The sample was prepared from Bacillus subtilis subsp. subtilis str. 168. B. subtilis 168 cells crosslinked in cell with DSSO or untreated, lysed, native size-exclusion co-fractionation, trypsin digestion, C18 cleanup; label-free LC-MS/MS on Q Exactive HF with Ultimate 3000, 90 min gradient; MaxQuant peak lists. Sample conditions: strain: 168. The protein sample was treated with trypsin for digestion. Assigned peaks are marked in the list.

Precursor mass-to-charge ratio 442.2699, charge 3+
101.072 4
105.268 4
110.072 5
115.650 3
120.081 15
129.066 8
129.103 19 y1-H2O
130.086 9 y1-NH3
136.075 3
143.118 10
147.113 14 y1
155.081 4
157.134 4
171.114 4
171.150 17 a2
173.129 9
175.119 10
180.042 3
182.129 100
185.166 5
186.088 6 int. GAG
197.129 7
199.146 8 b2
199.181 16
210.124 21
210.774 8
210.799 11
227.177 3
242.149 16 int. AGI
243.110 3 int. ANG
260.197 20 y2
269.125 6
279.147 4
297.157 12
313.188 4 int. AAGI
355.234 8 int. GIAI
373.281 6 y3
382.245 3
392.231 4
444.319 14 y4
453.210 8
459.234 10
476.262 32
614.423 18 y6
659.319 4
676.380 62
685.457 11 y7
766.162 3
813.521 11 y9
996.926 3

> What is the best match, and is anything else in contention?
VVANGAGAAGIAIIK
ID confidence: 99%

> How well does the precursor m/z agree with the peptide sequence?
+0.3 ppm, based on a calculated m/z of 442.2698.